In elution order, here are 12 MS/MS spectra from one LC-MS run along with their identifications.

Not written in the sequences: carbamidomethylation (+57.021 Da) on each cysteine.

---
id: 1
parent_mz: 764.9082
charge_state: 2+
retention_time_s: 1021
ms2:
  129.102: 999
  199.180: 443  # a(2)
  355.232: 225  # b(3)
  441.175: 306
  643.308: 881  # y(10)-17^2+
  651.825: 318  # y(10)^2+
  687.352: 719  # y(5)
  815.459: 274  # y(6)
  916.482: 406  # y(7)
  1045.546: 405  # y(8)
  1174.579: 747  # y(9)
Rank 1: LLQEETKQQQQR
Estimated confidence: almost certain, 99%
Other candidates: none in contention
Molecular formula: C63H109N21O23
Theoretical neutral mass: 1527.8005 Da
Protein's organism: Dreissena polymorpha

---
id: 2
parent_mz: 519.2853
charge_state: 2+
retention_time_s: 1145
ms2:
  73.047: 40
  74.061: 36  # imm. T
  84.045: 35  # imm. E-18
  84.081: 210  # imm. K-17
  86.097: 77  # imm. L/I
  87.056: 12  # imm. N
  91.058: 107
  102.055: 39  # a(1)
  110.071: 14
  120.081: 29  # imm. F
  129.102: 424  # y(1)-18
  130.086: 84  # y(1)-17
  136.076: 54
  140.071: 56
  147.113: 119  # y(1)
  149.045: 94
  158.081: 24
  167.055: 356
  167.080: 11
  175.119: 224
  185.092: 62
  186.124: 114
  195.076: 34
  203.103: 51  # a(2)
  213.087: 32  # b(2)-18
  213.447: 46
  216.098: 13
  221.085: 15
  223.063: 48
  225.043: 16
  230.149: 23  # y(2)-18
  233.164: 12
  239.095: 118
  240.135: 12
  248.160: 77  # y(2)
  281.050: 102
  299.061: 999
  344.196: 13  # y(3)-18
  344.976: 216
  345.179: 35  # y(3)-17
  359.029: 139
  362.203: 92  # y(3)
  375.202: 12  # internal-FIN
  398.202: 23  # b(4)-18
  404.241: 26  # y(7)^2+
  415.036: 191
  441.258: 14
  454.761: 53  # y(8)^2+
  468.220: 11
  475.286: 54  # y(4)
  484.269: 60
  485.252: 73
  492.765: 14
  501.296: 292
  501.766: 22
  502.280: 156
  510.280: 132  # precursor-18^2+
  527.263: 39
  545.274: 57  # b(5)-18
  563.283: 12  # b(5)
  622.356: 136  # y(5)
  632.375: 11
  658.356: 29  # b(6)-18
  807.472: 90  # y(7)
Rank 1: ETGKFINTK
Estimated confidence: almost certain, 99%
Other candidates: none in contention
Molecular formula: C46H76N12O15
Theoretical neutral mass: 1036.5553 Da
Protein's organism: Dreissena polymorpha

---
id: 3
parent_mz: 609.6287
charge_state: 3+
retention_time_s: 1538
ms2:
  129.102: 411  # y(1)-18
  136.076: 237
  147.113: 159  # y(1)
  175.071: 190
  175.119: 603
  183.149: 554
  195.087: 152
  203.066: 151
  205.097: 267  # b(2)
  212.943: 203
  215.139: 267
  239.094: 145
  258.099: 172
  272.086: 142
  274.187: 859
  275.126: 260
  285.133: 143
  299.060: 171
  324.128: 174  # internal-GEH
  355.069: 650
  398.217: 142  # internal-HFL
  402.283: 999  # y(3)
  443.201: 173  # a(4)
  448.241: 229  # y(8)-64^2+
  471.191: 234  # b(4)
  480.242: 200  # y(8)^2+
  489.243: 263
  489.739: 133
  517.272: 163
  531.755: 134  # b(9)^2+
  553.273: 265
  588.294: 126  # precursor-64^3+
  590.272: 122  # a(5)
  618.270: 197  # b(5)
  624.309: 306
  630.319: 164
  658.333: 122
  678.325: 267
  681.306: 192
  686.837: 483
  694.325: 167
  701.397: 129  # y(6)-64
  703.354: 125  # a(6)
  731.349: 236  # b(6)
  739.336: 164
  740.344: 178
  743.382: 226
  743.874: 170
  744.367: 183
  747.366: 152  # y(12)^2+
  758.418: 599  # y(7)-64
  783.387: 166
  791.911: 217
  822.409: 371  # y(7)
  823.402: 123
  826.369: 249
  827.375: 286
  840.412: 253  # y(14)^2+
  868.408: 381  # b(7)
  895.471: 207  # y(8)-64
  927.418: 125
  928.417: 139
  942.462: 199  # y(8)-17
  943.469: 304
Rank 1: FGEHFLHHGTM(ox)DVRK
Estimated confidence: almost certain, 99%
Other candidates: none in contention
Molecular formula: C81H119N25O22S
Theoretical neutral mass: 1825.8682 Da
Protein's organism: Dreissena polymorpha

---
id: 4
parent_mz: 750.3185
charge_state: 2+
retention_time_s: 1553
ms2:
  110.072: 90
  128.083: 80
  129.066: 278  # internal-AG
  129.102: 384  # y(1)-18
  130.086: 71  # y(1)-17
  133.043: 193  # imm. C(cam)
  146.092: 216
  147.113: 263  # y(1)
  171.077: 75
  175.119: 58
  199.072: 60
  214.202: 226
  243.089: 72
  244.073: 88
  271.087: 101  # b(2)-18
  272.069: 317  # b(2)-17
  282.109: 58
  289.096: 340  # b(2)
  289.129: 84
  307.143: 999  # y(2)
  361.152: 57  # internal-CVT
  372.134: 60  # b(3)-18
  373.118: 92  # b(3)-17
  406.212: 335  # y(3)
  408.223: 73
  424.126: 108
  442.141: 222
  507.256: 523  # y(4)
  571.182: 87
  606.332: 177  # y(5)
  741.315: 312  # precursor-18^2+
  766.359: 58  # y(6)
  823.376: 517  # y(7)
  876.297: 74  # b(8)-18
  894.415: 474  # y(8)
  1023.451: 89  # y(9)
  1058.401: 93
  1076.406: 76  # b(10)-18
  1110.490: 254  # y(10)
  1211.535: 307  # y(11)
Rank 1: QCTSEAGCVTVCK
Estimated confidence: almost certain, 99%
Other candidates: none in contention
Molecular formula: C57H98N18O23S3
Theoretical neutral mass: 1498.6214 Da
Protein's organism: Dreissena polymorpha

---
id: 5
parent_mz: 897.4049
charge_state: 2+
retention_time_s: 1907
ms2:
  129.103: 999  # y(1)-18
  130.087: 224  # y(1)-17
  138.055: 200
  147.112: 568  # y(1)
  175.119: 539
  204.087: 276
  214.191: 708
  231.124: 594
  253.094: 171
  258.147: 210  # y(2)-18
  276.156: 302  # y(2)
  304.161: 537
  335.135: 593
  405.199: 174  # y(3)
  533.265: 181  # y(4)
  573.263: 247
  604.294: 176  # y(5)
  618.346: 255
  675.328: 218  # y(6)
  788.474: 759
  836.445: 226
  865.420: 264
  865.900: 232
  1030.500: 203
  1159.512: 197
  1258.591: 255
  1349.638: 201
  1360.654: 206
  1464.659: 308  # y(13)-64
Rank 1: KHDDFEM(ox)SLAAQEEK
Estimated confidence: highly likely, 90%
Other candidates: none in contention
Molecular formula: C75H116N20O29S
Theoretical neutral mass: 1792.7938 Da

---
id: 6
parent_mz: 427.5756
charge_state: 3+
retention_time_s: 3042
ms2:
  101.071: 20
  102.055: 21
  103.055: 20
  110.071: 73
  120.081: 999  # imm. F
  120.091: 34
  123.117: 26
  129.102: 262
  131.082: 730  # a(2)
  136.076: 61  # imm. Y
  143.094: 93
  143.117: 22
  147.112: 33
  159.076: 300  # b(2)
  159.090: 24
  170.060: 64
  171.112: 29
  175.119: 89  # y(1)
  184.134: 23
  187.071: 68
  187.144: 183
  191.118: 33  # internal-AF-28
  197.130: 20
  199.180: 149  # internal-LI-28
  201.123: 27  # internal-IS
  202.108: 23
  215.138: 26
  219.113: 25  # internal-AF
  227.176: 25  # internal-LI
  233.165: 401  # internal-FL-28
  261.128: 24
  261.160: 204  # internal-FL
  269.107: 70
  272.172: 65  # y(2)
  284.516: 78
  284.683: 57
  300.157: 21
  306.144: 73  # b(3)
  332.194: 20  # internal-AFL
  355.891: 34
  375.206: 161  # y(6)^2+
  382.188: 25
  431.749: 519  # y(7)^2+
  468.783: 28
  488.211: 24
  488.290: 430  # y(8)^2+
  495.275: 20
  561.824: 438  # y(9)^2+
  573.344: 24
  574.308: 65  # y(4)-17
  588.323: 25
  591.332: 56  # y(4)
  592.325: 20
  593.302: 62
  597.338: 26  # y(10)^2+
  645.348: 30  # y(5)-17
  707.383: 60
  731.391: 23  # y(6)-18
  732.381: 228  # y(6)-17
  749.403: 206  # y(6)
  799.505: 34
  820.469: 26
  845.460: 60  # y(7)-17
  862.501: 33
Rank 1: SAFLISAYRPR
Estimated confidence: almost certain, 99%
Other candidates: none in contention
Molecular formula: C59H93N17O15
Theoretical neutral mass: 1279.7037 Da
Protein's organism: Dreissena polymorpha

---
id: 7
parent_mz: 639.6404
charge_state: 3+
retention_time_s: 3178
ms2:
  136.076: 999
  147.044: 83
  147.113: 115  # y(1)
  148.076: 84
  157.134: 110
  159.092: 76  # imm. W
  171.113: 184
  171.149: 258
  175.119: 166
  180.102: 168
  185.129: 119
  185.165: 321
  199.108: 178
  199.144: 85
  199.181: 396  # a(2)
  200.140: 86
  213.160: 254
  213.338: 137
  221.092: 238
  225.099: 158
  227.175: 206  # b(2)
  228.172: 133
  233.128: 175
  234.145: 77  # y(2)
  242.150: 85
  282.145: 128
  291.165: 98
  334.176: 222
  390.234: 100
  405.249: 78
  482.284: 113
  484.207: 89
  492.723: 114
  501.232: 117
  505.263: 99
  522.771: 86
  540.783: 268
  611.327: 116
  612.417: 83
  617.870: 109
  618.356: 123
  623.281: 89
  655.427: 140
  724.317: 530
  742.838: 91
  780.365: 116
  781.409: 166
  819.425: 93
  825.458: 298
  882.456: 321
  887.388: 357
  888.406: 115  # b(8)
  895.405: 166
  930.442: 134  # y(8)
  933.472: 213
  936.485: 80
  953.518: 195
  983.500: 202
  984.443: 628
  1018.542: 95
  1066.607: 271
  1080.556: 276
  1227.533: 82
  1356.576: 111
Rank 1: LIALSCDDVTSHQGWSK
Estimated confidence: highly likely, 90%
Other candidates: none in contention
Molecular formula: C82H129N23O28S
Theoretical neutral mass: 1915.9098 Da
Protein's organism: Dreissena polymorpha
Looks chimeric with: VILQTLEGHLR/2 at m/z 639.88, with 175.119 -> y(1), 213.160 -> b(2), 482.284 -> y(4), 611.327 -> y(5), 825.458 -> y(7), 953.518 -> y(8), 1066.607 -> y(9)

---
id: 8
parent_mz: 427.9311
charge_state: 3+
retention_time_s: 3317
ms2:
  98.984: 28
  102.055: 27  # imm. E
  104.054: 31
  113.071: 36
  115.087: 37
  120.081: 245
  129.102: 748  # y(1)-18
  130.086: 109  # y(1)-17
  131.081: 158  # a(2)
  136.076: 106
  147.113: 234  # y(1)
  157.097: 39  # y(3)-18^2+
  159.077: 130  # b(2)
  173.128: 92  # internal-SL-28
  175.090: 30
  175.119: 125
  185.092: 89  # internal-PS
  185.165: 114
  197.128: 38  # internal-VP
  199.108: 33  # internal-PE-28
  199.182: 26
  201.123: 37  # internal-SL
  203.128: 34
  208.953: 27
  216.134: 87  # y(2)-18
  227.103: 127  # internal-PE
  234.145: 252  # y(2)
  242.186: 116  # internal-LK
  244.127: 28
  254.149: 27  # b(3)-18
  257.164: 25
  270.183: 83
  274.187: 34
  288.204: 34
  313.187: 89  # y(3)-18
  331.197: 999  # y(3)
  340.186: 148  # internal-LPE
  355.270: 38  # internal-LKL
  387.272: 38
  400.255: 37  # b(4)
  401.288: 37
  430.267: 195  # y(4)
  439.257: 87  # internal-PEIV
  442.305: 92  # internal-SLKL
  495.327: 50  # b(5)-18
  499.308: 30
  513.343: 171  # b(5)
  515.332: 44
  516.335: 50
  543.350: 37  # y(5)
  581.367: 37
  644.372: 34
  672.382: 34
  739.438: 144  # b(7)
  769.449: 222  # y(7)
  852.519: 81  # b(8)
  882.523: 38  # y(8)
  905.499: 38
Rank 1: ASLKLPEIVPSK
Estimated confidence: almost certain, 99%
Other candidates: none in contention
Molecular formula: C59H104N14O17
Theoretical neutral mass: 1280.7704 Da
Protein's organism: Dreissena polymorpha

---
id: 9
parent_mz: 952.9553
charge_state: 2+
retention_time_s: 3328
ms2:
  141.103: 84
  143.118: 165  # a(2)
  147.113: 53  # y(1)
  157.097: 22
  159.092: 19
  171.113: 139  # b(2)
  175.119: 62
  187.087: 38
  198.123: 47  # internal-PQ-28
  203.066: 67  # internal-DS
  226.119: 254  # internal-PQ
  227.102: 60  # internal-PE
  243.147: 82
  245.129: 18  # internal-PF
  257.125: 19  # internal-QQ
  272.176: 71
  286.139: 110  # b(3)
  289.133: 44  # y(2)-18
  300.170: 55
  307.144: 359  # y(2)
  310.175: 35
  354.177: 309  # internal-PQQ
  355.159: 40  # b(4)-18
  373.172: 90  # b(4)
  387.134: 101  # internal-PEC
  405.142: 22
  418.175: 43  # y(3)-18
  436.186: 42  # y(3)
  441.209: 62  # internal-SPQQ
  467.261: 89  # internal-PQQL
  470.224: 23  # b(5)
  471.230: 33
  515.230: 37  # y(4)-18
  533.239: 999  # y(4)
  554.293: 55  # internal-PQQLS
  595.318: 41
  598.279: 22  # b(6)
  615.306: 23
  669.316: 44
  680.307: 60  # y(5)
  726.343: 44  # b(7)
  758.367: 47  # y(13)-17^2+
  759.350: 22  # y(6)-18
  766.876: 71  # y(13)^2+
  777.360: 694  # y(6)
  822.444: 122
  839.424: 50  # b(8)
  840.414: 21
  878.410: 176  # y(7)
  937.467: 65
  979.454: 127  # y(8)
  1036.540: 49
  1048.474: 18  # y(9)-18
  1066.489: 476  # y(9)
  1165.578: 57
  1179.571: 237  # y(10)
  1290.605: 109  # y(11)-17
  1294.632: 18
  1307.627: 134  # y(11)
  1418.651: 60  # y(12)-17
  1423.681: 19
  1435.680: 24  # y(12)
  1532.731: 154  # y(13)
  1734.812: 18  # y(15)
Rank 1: AVDSPQQLSTTPFPECK
Estimated confidence: almost certain, 99%
Other candidates: none in contention
Molecular formula: C82H129N21O29S
Theoretical neutral mass: 1903.8986 Da
Protein's organism: Dreissena polymorpha

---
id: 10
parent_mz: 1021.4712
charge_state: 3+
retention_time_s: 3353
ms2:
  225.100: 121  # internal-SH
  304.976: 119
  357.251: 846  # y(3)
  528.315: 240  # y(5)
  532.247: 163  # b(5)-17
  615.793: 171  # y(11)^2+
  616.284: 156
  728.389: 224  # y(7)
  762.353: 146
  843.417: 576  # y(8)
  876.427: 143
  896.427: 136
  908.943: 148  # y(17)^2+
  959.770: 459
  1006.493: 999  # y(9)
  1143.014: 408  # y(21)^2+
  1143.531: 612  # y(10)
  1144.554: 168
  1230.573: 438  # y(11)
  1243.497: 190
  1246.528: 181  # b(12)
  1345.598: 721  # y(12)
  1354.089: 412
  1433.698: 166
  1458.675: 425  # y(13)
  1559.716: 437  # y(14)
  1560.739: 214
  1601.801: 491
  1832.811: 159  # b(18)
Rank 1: SVTNFASAHDTDGSITIDSHYDAEGNPLK
Estimated confidence: highly likely, 90%
Other candidates: none in contention
Molecular formula: C130H196N36O50
Theoretical neutral mass: 3061.3901 Da

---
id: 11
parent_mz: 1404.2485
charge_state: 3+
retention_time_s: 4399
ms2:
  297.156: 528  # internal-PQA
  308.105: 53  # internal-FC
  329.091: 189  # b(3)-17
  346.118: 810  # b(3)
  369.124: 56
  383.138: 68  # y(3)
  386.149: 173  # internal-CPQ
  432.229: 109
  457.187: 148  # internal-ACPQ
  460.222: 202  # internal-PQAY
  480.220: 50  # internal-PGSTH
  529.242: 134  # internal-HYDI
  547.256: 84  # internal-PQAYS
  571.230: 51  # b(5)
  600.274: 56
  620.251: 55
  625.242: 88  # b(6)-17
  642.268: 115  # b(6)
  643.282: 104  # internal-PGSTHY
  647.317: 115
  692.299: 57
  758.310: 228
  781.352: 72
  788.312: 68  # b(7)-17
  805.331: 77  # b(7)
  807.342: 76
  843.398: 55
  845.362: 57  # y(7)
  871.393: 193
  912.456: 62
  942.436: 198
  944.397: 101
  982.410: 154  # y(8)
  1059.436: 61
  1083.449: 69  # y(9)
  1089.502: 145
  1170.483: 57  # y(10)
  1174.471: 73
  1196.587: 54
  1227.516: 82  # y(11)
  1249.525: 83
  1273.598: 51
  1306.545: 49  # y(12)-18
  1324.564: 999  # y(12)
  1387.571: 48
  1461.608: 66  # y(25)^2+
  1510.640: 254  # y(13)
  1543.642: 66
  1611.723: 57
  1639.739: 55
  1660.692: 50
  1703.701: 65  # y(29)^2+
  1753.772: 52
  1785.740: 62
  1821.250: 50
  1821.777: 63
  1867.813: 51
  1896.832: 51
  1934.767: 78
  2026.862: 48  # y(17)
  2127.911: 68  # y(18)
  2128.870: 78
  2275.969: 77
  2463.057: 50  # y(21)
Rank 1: NACPQAYSYAYDDQTSTFTCNNKWPGSTHYDIAFCG
Estimated confidence: highly likely, 90%
Other candidates: none in contention
Molecular formula: C183H252N48O62S3
Theoretical neutral mass: 4209.7204 Da
Protein's organism: Dreissena polymorpha

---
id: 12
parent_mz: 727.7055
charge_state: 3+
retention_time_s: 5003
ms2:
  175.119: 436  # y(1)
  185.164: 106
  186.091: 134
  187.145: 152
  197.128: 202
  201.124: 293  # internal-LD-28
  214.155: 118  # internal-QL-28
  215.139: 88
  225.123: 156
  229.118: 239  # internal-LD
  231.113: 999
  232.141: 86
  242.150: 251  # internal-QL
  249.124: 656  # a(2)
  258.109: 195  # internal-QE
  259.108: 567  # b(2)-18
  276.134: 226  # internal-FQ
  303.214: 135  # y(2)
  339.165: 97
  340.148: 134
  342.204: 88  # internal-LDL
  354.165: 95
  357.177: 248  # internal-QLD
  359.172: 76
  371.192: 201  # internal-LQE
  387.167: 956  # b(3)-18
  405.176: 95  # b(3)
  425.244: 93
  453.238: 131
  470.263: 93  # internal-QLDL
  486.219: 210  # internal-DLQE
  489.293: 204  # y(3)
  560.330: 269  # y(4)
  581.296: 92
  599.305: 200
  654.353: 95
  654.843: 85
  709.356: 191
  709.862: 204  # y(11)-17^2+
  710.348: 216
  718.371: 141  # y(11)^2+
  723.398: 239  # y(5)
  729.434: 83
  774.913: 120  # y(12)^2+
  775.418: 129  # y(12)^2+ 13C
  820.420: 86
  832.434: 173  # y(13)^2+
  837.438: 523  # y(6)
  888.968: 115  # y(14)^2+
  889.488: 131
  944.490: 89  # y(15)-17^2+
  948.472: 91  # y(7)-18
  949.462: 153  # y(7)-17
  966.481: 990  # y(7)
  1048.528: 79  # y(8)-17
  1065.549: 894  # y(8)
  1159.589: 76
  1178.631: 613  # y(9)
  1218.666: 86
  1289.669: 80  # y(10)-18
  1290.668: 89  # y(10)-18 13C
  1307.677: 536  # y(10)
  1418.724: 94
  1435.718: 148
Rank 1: EFQLDLQELVENYAWKR
Estimated confidence: almost certain, 99%
Other candidates: none in contention
Molecular formula: C100H149N25O30
Theoretical neutral mass: 2180.0902 Da
Protein's organism: Dreissena polymorpha

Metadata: The material is from Dreissena polymorpha. Digested with trypsin. The instrument used was Q Exactive.